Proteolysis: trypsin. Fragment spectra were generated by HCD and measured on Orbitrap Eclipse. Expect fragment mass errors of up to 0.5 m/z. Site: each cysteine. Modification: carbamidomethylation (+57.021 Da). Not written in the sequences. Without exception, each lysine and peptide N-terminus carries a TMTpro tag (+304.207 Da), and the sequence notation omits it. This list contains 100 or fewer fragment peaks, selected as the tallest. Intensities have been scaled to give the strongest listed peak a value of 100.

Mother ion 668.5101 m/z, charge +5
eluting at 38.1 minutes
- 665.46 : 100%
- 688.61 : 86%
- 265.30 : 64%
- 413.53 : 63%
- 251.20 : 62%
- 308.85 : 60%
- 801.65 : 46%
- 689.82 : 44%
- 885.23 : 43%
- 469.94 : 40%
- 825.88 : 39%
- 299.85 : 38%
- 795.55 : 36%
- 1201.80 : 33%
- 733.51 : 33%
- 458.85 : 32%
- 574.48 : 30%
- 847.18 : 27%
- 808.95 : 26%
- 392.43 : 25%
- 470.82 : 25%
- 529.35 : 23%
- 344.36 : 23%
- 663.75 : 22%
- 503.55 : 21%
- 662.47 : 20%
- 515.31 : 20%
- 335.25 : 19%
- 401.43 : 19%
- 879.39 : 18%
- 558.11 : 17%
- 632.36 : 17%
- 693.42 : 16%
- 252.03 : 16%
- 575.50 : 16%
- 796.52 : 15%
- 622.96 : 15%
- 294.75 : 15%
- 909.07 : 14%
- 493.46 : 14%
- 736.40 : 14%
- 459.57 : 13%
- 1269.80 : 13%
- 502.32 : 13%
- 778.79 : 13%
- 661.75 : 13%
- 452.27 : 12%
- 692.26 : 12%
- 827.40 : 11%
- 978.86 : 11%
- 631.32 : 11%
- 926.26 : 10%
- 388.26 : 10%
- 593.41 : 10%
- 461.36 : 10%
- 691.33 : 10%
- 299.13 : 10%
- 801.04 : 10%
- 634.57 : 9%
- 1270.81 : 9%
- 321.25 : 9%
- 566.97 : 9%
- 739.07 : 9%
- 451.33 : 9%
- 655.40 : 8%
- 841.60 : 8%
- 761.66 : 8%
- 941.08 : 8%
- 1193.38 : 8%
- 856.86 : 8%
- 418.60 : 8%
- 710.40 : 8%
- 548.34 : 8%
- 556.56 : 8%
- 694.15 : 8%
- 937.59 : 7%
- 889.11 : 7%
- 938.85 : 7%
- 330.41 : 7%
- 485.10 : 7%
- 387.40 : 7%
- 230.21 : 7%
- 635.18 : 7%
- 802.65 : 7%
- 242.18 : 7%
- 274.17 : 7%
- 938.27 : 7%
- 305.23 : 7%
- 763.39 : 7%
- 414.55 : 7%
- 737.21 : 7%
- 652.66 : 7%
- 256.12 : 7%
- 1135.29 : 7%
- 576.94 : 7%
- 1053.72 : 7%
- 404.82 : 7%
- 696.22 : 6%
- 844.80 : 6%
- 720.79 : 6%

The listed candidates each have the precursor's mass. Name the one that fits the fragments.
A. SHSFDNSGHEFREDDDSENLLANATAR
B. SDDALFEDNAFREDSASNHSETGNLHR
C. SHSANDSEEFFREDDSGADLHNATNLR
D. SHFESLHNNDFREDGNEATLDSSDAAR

C (SHSANDSEEFFREDDSGADLHNATNLR).

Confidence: 99%
Peaks accounted for:
ion	m/z
b(2)²⁺	265.30
b(3)²⁺	308.85
b(4)²⁺	344.36
b(1)	392.43
b(5)²⁺	401.43
y(7)²⁺	413.53
b(6)²⁺	458.85
y(8)²⁺	469.94
y(4)	503.55
y(5)-H2O	556.56
b(8)²⁺	566.97
y(5)	574.48
y(12)²⁺	635.18
y(6)	688.61
b(11)²⁺	778.79
b(5)	801.65
b(5) isotope	802.65
y(22)³⁺	847.18
b(12)²⁺	856.86
y(8)	938.85
b(14)²⁺	978.86
y(9)	1053.72
y(22)²⁺	1269.80